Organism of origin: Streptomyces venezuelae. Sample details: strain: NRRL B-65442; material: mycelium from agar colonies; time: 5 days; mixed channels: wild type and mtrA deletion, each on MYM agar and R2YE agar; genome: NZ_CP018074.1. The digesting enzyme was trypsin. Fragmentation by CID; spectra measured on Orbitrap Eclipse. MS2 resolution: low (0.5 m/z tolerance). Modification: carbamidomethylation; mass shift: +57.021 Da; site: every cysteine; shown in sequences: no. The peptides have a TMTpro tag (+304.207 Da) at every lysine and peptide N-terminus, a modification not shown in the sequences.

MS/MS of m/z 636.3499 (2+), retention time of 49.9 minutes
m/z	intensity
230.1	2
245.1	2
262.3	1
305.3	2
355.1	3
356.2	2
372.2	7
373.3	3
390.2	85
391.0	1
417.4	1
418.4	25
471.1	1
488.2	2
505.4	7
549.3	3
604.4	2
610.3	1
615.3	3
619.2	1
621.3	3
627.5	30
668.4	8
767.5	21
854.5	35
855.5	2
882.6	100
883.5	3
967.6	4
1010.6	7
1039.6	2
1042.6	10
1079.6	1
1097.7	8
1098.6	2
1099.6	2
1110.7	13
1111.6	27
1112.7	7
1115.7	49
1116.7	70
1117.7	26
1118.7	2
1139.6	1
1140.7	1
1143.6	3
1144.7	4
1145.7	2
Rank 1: ISYVDQSR
P(correct): 99%
Mods: only the fixed ones
Error: +0.8 ppm
Matched intensity: 57%
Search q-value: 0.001
Protein's organism: Streptomyces venezuelae
Explained peaks: 390.2 (y3); 604.4 (y5); 854.5 (y7); 418.4 (b1); 668.4 (b3); 882.6 (b5); 1010.6 (b6); 1097.7 (b7); 372.2 (y3-H2O); 488.2 (y4-NH3); 1079.6 (b7-H2O); 767.5 (b4 or y6); 627.5 (p-H2O^2+); 855.5 (y7 iso1); 883.5 (b5 iso1); 1098.6 (b7 iso1)